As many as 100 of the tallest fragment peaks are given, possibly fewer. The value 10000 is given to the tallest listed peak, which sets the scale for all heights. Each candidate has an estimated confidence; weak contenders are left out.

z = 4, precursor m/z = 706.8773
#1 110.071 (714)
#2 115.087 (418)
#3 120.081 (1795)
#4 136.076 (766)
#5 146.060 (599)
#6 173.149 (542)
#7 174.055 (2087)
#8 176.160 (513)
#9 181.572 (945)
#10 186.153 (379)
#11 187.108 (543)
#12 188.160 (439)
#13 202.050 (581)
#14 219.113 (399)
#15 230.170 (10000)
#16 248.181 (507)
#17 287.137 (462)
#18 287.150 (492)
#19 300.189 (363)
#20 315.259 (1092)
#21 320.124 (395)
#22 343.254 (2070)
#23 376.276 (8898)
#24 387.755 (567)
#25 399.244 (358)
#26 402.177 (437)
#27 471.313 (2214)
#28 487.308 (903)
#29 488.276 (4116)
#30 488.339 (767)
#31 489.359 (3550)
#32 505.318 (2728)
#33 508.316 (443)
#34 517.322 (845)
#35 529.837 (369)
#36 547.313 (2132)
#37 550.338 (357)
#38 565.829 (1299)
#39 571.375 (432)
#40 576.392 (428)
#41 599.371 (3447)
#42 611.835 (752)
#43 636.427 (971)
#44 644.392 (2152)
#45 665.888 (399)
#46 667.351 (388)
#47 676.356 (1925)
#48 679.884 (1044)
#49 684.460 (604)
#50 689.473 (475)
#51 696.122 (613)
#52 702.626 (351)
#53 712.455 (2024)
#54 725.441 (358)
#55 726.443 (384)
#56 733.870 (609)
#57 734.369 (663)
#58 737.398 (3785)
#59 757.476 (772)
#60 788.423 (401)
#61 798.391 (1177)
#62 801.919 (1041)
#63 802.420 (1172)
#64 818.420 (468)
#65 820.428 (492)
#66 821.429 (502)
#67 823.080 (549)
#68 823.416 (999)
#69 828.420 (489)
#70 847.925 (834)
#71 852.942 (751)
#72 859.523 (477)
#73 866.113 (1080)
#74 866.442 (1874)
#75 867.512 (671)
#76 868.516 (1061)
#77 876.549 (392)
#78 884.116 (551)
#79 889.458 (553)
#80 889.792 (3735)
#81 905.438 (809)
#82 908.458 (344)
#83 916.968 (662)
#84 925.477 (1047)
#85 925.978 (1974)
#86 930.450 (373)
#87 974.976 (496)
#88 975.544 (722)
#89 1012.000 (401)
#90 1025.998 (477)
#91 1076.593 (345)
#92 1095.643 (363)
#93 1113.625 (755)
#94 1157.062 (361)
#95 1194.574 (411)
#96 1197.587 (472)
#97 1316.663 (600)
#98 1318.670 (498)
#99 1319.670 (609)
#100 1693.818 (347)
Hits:
#1 [TMT6plex]-LQQLFRDVEDEETW[Dioxidation]IREK[TMT6plex] 0.90
Mods: a TMT 6/10/11-plex tag on the N-terminus, dioxidation on W14 and a TMT 6/10/11-plex tag on K18; Formula: C119[13C]8H200N30[15N]2O40; Theoretical neutral mass: 2823.4809 Da; Precursor error: -0.3 ppm; Explained intensity: 63%; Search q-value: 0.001; From protein: Spectrin alpha chain, non-erythrocytic 1 (Sptan1, P16546); Residues: 786-803; Neutral mass: 2823.480 Da; Residues the ladder does not order: I15-R16
Identified fragments:
120.081	immonium F
230.170	cleaved tag
315.259	a1
320.124	internal TW[Dioxidation]
343.254	b1
376.276	y1
387.755	y4²⁺
471.313	b2
487.308	y2-H2O
488.276	y5-NH3²⁺
505.318	y2
508.316	b6²⁺
547.313	y6²⁺
565.829	b7²⁺
571.375	a3
599.371	b3
611.835	y7²⁺
644.392	y3-NH3
667.351	y8-H2O²⁺
676.356	y8²⁺
679.884	b9²⁺
684.460	a4
702.626	prec-NH3⁴⁺
712.455	b4
733.870	y9²⁺
734.369	y9²⁺ 13C
737.398	b10²⁺
757.476	y4-NH3
798.391	y10²⁺
801.919	b11²⁺
802.420	b11²⁺ 13C
847.925	y11²⁺
859.523	b5
866.442	b12²⁺
905.438	y12²⁺
908.458	b13-NH3²⁺
916.968	b13²⁺
974.976	y13-NH3²⁺
975.544	y5-NH3
1025.998	b14²⁺
1076.593	y6-NH3
1113.625	b7-NH3

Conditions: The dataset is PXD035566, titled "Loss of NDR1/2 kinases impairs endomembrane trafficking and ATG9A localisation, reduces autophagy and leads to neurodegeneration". The sample was sourced from Mus musculus. Hippocampus lysis, trypsin digestion, TMT 10-plex labelling, pooling, C18 cleanup, sequential TiO2/Fe-NTA phosphoenrichment (flow-through for total proteome), high-pH reversed-phase fractionation; DDA on Orbitrap Eclipse with HCD MS2 or SPS MS3. Sample details: strain: C57BL/6J background; material: hippocampus; time: postnatal day 20; extract: total proteome (phospho-enrichment flow-through), high-pH reversed-phase fraction; tmt mix: 5 control and 5 Ndr1/2 double knockout hippocampi; fraction: high-pH fraction 4. Proteolytic enzyme: trypsin. Instrument = Orbitrap Eclipse; fragmentation = HCD.